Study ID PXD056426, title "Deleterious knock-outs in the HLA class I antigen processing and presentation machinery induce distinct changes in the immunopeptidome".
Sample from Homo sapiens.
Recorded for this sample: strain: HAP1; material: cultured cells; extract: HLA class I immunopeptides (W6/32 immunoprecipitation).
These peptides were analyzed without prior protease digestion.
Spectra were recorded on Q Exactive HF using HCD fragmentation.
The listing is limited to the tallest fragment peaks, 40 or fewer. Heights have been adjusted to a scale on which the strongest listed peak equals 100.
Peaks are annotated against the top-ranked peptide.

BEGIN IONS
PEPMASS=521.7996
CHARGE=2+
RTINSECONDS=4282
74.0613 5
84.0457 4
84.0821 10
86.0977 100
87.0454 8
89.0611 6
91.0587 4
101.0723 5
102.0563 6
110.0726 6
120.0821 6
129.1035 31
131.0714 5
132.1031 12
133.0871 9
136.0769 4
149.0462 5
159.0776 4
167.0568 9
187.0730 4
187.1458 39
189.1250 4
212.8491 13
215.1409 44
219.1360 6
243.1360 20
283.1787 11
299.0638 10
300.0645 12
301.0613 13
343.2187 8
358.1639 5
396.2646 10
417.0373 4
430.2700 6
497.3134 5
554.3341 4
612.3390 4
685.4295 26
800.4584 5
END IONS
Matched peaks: y(1) (132.10); y(2) (189.13); y(7) (685.43); y(7)(2+) (343.22); y(8) (800.46); b(2) (243.14); b(3) (358.16); a(2) (215.14); internal TG (159.08); internal PGK (283.18); internal PGKL (396.26); internal PGKLT (497.31); internal PGKLTG (554.33); imm T (74.06); imm E-H2O (84.05); imm K-NH3 (84.08); imm L/I (86.10); imm E (102.06)
Peptide call: IEDPGKLTGL
P(correct): 0.90
Competing matches: none close
Mods: none
Elemental formula: C46H79N11O16
Calculated mass: 1041.5706 Da
Precursor mass error: +13.4 ppm
Matched intensity: 58%
Organism: Homo sapiens
Precursor neutral mass: 1041.585 Da